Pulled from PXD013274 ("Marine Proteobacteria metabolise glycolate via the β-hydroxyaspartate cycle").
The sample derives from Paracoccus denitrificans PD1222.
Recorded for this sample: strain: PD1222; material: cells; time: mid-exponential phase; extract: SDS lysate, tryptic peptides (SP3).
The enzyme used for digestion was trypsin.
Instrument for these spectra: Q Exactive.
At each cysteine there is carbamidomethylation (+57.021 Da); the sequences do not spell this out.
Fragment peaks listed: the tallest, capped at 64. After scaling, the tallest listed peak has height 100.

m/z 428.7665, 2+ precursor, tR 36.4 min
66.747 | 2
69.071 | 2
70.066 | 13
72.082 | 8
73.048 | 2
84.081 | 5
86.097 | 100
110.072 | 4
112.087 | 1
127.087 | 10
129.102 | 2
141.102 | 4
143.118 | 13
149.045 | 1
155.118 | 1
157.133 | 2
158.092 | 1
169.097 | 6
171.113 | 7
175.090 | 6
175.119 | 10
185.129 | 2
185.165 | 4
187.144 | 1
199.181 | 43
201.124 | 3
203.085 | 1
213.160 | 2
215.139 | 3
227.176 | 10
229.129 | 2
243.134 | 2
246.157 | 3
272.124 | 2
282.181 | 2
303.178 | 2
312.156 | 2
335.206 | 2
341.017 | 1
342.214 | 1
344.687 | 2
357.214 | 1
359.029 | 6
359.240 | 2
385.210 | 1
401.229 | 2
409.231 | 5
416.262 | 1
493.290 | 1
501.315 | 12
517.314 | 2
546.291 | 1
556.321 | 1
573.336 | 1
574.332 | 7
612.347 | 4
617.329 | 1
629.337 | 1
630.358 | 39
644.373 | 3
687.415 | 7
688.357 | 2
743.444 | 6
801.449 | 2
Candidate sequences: {"IIEAALAR": "confident"}
Mods: none; Formula: C38H69N11O11; Matched intensity: 62%; Bonds covered: 6 of 7; Protein: DNA gyrase subunit B (gyrB, A1AZ36); Protein positions: 390-397; Observed mass: 855.518 Da
Peak labels: Imm-L/I 86.097 | Imm-R-NH3 112.087 | internal AL-CO 157.133 | y1-NH3 158.092 | y1 175.119 | internal AL 185.129 | a2 199.181 | internal IE-CO 215.139 | b2 227.176 | y2-NH3 229.129 | internal IE 243.134 | y2 246.157 | internal EAA 272.124 | y3-NH3 342.214 | y3 359.240 | internal IEAA 385.210 | y5 501.315 | y6-H2O 612.347 | y6 630.358 | y7 743.444
Probable second peptide in the scan: AVLGTIAGR, charge 2, m/z 429.26; its peaks: b2 171.113 | y3 303.178 | y4 416.262 | y5 517.314 | y6 574.332 | y7 687.415